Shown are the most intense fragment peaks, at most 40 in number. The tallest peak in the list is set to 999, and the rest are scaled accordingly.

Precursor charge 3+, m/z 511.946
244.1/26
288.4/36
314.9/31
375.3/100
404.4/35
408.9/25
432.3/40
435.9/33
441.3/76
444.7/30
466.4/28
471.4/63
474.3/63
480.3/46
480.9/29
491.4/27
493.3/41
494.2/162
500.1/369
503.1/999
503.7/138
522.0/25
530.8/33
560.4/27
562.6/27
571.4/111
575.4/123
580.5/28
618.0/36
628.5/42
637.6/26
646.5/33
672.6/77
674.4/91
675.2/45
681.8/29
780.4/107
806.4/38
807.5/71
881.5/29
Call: ATNLKGDSTATVSIR - firm
PTMs: none
Elemental formula: C63H112N20O24
Share of listed intensity explained: 22%
Backbone bonds with an ion: 5 of 14
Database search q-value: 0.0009
Marked peaks:
375.3  y3+
474.3  y4+
575.4  y5+
646.5  y6+
503.7  y10++
444.7  b9++
480.3  b10++
530.8  b11++
580.5  b12++
628.5  y6-H2O+
571.4  b12-H2O++

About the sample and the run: Species in the dataset: Bathymodiolus thermophilus and Bathymodiolus azoricus. The sample: material: gill tissue. Proteins were cut into peptides with trypsin. Expect fragment mass errors of up to 0.5 m/z.